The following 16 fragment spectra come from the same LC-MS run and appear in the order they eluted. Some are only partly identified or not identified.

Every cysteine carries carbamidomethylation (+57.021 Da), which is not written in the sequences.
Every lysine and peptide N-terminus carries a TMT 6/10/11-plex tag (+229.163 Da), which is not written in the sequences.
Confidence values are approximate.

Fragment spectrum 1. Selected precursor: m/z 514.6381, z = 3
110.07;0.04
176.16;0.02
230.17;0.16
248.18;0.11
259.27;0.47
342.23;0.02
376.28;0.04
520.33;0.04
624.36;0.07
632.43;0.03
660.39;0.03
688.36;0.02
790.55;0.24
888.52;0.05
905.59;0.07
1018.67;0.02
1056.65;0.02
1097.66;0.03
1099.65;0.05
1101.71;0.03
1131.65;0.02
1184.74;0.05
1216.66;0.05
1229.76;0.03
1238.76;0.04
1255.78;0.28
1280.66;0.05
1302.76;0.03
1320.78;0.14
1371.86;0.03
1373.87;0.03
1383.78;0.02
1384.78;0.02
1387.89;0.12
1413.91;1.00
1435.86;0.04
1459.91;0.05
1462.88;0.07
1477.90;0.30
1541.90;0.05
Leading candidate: M[+15.9949]M[+15.9949]IDGKK
How sure: fairly high
Other contenders: none close
Assignments:
  230.17 intact tag
  376.28 y1
  688.36 b4-CH4SO
  790.55 y3
  905.59 y4
  1018.67 y5
  1101.71 y6-CH4SO
  1541.90 parent

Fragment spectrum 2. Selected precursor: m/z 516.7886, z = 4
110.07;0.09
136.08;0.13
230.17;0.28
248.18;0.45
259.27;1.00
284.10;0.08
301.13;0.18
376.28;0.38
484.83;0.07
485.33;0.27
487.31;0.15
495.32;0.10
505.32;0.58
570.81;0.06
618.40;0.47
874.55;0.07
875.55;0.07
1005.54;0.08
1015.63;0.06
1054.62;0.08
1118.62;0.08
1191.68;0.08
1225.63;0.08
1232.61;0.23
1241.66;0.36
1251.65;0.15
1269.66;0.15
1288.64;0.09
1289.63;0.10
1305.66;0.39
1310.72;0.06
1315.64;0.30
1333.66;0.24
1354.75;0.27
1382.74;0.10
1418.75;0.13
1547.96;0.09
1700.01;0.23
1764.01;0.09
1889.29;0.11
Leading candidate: YHTSGRPGM[+15.9949]TLLEK
How sure: fairly high
Other contenders: none close
Assignments:
  110.07 immonium H
  136.08 immonium Y
  230.17 intact tag
  376.28 y1
  487.31 y2-H2O
  505.32 y2
  618.40 y3
  1232.61 b9
  1269.66 b10-CH4SO
  1305.66 a10
  1315.64 b10-H2O
  1333.66 b10
  1382.74 b11-CH4SO

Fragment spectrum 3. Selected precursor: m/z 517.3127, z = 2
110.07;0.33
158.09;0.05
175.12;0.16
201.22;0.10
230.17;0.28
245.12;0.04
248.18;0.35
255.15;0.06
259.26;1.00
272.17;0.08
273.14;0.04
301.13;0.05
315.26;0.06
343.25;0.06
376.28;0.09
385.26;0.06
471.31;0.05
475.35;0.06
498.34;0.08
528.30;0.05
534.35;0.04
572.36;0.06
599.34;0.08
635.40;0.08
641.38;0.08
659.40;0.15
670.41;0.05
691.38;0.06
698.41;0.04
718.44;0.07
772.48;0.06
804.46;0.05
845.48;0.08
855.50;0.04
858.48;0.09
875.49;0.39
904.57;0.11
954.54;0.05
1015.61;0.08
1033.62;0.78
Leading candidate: LQTSLSR
How sure: high
Other contenders: none close
Assignments:
  158.09 y1-NH3
  175.12 y1
  230.17 intact tag
  245.12 y2-NH3
  315.26 a1
  343.25 b1
  471.31 b2
  572.36 b3
  641.38 b4-H2O
  659.40 b4
  691.38 y6
  772.48 b5
  1033.62 parent

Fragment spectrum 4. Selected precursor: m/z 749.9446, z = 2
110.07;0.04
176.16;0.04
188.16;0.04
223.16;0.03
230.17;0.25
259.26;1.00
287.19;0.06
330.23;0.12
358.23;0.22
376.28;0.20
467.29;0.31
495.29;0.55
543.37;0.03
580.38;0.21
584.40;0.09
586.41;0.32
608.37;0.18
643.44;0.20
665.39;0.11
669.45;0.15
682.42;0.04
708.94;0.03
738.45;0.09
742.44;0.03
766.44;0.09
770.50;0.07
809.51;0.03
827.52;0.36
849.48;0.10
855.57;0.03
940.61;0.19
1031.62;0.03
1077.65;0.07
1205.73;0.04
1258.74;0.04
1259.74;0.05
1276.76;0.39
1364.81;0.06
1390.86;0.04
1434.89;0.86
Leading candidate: GAHIGTM[+15.9949]PLK
How sure: high
Other contenders: none close
Assignments:
  110.07 immonium H
  230.17 intact tag
  287.19 b1
  330.23 a2
  358.23 b2
  376.28 y1
  467.29 a3
  495.29 b3
  580.38 a4
  586.41 y3
  608.37 b4
  665.39 b5
  669.45 y4-CH4SO
  738.45 a6
  766.44 b6
  770.50 y5-CH4SO
  827.52 y6-CH4SO
  849.48 b7-CH4SO
  940.61 y7-CH4SO

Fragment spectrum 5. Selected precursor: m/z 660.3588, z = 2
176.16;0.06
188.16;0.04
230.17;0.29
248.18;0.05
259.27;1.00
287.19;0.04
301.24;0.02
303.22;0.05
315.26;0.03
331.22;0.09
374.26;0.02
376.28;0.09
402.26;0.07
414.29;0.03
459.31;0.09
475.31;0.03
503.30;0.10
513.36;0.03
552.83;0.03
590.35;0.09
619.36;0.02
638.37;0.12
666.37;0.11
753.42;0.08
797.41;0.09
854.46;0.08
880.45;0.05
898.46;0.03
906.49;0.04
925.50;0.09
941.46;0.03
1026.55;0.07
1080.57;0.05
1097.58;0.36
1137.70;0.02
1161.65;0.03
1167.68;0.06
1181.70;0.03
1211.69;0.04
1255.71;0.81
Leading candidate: TATYMM[+15.9949]K
How sure: fairly high
Other contenders: none close
Assignments:
  230.17 intact tag
  303.22 a1
  331.22 b1
  374.26 a2
  376.28 y1
  402.26 b2
  459.31 y2-CH4SO
  475.31 a3
  503.30 b3
  590.35 y3-CH4SO
  638.37 a4
  666.37 b4
  753.42 y4-CH4SO
  797.41 b5
  854.46 y5-CH4SO
  880.45 b6-CH4SO
  925.50 y6-CH4SO

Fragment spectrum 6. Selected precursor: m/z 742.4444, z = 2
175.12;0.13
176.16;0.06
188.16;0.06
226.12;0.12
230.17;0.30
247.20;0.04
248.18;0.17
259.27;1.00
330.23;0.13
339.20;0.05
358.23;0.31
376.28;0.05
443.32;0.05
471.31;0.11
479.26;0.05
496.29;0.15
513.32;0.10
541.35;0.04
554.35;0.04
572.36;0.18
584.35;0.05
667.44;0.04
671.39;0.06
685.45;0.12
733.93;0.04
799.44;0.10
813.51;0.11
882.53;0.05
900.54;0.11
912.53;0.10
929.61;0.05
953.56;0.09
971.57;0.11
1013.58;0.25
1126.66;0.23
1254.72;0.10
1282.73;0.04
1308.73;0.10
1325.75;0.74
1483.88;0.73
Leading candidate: QITIQSAPQIR
How sure: high
Other contenders: none close
Assignments:
  175.12 y1
  226.12 internal PQ
  230.17 intact tag
  330.23 a1
  339.20 internal PQI
  358.23 b1
  443.32 a2
  471.31 b2
  496.29 y4-NH3
  513.32 y4
  554.35 b3-H2O
  572.36 b3
  584.35 y5
  667.44 b4-H2O
  671.39 y6
  685.45 b4
  733.93 parent-NH3++
  799.44 y7
  813.51 b5
  882.53 b6-H2O
  900.54 b6
  912.53 y8
  953.56 b7-H2O
  971.57 b7
  1013.58 y9
  1126.66 y10
  1483.88 parent

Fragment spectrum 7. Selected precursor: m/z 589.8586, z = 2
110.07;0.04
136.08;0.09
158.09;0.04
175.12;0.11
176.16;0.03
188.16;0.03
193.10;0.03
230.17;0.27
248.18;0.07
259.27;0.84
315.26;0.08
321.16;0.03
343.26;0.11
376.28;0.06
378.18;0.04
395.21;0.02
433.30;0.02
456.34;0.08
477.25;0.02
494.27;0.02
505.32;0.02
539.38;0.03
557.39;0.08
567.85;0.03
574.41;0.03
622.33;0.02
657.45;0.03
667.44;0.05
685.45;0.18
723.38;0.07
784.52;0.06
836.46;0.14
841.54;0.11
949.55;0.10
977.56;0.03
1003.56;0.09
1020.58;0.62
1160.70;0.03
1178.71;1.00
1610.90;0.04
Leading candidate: LLTQVGYR
How sure: high
Other contenders: none close
Assignments:
  136.08 immonium Y
  158.09 y1-NH3
  175.12 y1
  230.17 intact tag
  315.26 a1
  321.16 y2-NH3
  343.26 b1
  378.18 y3-NH3
  395.21 y3
  456.34 b2
  477.25 y4-NH3
  494.27 y4
  539.38 b3-H2O
  557.39 b3
  622.33 y5
  657.45 a4
  667.44 b4-H2O
  685.45 b4
  723.38 y6
  784.52 b5
  836.46 y7
  841.54 b6
  1178.71 parent

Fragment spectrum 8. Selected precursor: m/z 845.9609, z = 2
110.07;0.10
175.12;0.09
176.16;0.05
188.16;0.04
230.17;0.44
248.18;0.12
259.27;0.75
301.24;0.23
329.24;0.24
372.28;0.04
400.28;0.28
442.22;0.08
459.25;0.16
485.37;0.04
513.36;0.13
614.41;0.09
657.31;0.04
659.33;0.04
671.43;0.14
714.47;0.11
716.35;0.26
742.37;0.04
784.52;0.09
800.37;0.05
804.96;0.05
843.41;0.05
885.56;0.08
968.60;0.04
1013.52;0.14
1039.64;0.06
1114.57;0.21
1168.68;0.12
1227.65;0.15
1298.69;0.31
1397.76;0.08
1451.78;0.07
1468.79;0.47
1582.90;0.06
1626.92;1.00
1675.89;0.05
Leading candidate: VALTGLTM[+15.9949]AEHFR
How sure: high
Other contenders: none close
Assignments:
  110.07 immonium H
  175.12 y1
  230.17 intact tag
  301.24 a1
  329.24 b1
  372.28 a2
  400.28 b2
  442.22 y3-NH3
  459.25 y3
  485.37 a3
  513.36 b3
  614.41 b4
  659.33 y5
  671.43 b5
  742.37 y6-CH4SO
  784.52 b6
  843.41 y7-CH4SO
  885.56 b7
  968.60 b8-CH4SO
  1013.52 y9-CH4SO
  1039.64 b9-CH4SO
  1114.57 y10-CH4SO
  1168.68 b10-CH4SO
  1227.65 y11-CH4SO
  1298.69 y12-CH4SO

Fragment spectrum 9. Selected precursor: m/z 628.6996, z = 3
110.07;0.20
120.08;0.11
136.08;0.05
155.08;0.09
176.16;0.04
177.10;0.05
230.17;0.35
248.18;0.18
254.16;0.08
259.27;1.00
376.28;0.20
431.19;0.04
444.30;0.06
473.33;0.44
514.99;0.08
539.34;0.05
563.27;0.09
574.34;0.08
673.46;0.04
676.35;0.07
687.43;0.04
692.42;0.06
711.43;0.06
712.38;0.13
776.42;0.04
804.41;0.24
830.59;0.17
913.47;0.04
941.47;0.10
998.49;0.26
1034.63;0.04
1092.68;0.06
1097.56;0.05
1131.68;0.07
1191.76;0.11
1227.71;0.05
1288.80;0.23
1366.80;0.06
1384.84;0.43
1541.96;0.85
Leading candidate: GSSIINTASITAYK
How sure: fairly high
Other contenders: none close
Assignments:
  136.08 immonium Y
  230.17 intact tag
  376.28 y1
  539.34 y2
  574.34 b4
  687.43 b5
  711.43 y4

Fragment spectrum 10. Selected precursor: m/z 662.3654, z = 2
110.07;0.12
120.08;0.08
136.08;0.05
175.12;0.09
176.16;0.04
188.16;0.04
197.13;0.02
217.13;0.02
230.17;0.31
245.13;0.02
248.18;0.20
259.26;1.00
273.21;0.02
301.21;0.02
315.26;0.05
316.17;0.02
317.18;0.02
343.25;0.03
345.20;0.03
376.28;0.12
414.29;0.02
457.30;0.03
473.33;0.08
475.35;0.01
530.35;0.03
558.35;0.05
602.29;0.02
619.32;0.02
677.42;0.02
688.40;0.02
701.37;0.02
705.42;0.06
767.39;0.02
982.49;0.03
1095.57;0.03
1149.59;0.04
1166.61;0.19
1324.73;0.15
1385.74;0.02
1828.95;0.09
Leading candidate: LNTFPFAER
How sure: fairly high
Other contenders: none close
Assignments:
  120.08 immonium F
  175.12 y1
  230.17 intact tag
  315.26 a1
  343.25 b1
  457.30 b2
  530.35 a3
  558.35 b3
  602.29 y5-NH3
  619.32 y5
  677.42 a4
  705.42 b4

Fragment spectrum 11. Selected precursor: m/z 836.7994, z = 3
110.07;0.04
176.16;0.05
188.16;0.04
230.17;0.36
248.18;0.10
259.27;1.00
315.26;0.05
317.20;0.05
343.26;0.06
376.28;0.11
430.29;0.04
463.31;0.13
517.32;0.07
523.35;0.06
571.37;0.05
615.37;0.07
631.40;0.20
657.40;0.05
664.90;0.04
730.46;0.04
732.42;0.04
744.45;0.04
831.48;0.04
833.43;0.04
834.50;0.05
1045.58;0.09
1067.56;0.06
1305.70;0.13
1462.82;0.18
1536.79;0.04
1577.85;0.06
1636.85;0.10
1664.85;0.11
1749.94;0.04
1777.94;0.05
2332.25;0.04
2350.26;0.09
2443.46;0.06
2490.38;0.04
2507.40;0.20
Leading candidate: RVGNVLTPYVFVGADNNSK
How sure: low
Other contenders: none close
Assignments:
  230.17 intact tag
  376.28 y1
  463.31 y2
  615.37 b9++
  664.90 b10++

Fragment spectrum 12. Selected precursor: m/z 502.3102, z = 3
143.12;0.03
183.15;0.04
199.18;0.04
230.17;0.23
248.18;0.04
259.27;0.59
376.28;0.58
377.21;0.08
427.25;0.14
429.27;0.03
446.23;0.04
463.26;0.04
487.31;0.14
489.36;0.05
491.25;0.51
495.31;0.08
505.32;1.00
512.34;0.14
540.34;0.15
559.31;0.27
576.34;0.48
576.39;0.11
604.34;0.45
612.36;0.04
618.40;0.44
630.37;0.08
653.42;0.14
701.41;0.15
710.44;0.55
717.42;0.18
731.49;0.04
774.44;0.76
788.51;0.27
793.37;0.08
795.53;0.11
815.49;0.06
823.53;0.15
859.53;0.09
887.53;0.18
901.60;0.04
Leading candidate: M[+15.9949]NILGLIEK
How sure: high
Other contenders: none close
Assignments:
  230.17 intact tag
  376.28 y1
  377.21 b1
  427.25 b2-CH4SO
  463.26 a2
  487.31 y2-H2O
  491.25 b2
  505.32 y2
  540.34 b3-CH4SO
  576.34 a3
  604.34 b3
  618.40 y3
  653.42 b4-CH4SO
  710.44 b5-CH4SO
  717.42 b4
  731.49 y4
  774.44 b5
  788.51 y5
  823.53 b6-CH4SO
  859.53 a6
  887.53 b6
  901.60 y6

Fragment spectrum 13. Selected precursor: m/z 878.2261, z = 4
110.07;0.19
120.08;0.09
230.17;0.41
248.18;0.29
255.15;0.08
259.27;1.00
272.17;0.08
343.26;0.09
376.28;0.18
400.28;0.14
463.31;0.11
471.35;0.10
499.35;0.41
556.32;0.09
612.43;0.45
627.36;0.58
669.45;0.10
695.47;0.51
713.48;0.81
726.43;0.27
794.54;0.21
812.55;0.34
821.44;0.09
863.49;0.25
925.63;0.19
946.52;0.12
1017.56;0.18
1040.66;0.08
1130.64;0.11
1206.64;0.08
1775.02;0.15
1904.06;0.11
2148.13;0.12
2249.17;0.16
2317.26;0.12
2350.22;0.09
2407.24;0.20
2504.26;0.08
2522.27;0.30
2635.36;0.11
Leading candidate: IGVLTVLNGTTDEETAKDIAM[+15.9949]HVAAVNPR
How sure: fairly high
Other contenders: none close
Assignments:
  110.07 immonium H
  230.17 intact tag
  255.15 y2-NH3
  272.17 y2
  343.26 b1
  400.28 b2
  471.35 a3
  499.35 b3
  556.32 y5
  612.43 b4
  627.36 y6
  695.47 b5-H2O
  713.48 b5
  726.43 y7
  794.54 b6-H2O
  812.55 b6
  863.49 y8
  925.63 b7
  946.52 y9-CH4SO
  1017.56 y10-CH4SO
  1130.64 y11-CH4SO
  1775.02 y15-CH4SO
  1904.06 y16-CH4SO
  2148.13 y18-CH4SO
  2249.17 y19-CH4SO
  2350.22 y20-CH4SO
  2407.24 y21-CH4SO

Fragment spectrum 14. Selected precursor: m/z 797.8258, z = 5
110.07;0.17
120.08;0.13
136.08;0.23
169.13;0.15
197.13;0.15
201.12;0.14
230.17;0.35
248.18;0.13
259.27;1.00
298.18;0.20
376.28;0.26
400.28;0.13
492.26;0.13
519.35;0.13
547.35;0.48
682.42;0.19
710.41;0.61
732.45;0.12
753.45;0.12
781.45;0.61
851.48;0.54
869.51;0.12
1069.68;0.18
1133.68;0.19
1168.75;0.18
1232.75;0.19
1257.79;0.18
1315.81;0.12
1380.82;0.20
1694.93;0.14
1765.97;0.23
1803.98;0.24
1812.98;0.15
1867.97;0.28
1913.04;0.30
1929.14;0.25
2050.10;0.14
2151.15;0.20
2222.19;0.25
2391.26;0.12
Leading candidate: LGFYAPTAGQEASQIATHFALEKEDFVLPGYR
How sure: fairly high
Other contenders: none close
Assignments:
  110.07 immonium H
  120.08 immonium F
  136.08 immonium Y
  230.17 intact tag
  400.28 b2
  492.26 y4
  519.35 a3
  547.35 b3
  682.42 a4
  710.41 b4
  753.45 a5
  781.45 b5
  851.48 y7
  1694.93 y12
  1765.97 y13
  1913.04 y14
  2050.10 y15
  2151.15 y16
  2222.19 y17

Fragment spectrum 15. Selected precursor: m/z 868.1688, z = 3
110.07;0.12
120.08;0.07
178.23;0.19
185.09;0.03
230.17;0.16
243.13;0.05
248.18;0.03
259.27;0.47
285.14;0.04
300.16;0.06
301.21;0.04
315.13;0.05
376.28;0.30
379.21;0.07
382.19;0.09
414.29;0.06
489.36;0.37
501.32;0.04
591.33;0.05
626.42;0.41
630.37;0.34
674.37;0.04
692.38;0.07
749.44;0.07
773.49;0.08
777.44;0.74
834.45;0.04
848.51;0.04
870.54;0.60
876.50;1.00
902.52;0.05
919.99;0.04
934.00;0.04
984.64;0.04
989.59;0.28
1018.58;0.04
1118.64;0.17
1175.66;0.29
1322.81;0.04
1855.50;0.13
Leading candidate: ALSEFVIEGIETTIPFHLK
How sure: high
Other contenders: none close
Assignments:
  110.07 immonium H
  120.08 immonium F
  230.17 intact tag
  243.13 internal IE
  285.14 internal FH
  300.16 internal IEG
  301.21 b1
  376.28 y1
  382.19 internal PFH
  414.29 b2
  489.36 y2
  501.32 b3
  626.42 y3
  630.37 b4
  749.44 a5
  773.49 y4
  777.44 b5
  848.51 a6
  870.54 y5
  876.50 b6
  989.59 b7
  1118.64 b8
  1175.66 b9

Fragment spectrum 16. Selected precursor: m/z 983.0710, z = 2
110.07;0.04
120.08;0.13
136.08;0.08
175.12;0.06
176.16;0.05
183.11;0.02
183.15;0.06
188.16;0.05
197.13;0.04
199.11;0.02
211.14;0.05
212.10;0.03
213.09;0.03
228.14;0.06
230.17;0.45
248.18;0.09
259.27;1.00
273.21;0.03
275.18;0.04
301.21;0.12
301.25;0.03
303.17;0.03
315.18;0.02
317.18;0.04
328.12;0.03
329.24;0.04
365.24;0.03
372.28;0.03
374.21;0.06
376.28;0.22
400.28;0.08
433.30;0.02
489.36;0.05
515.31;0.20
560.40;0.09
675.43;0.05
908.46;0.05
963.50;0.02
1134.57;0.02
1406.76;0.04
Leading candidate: AVDSVFDTILDALK
How sure: high
Other contenders: none close
Assignments:
  120.08 immonium F
  230.17 intact tag
  273.21 a1
  301.21 b1
  372.28 a2
  376.28 y1
  400.28 b2
  489.36 y2
  515.31 b3
  560.40 y3
  675.43 y4
  963.50 b7

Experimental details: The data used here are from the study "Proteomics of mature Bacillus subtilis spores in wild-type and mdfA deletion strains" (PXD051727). Origin (species): Bacillus subtilis PY79. Proteins were proteolysed with trypsin. Mass spectrometer used: Orbitrap Fusion.